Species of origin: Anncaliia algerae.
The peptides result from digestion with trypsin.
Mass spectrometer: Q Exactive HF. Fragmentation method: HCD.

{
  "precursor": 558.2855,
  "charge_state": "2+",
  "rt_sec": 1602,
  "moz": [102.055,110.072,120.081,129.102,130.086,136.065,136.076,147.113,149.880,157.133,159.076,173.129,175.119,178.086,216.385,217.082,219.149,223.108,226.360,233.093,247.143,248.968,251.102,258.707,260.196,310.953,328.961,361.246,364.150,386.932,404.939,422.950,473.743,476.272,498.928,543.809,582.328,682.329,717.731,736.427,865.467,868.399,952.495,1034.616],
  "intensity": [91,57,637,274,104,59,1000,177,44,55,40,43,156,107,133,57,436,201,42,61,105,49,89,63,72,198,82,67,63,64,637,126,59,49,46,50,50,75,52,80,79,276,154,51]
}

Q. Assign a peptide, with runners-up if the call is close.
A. YSEFIDTLK
Probability: 99%

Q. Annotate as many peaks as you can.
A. [(102.055, "imm E"), (120.081, "imm F"), (129.102, "y1-18"), (130.086, "y1-17"), (136.076, "imm Y"), (147.113, "y1"), (217.082, "internal-SE"), (223.108, "a2"), (233.093, "b2-18"), (251.102, "b2"), (260.196, "y2"), (361.246, "y3"), (364.150, "internal-SEF"), (476.272, "y4"), (736.427, "y6"), (865.467, "y7"), (952.495, "y8")]

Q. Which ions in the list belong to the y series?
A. y1, y2, y3, y4, y6, y7 and y8.

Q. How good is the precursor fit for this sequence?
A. The error is +1.6 ppm relative to the theoretical m/z of 558.2846.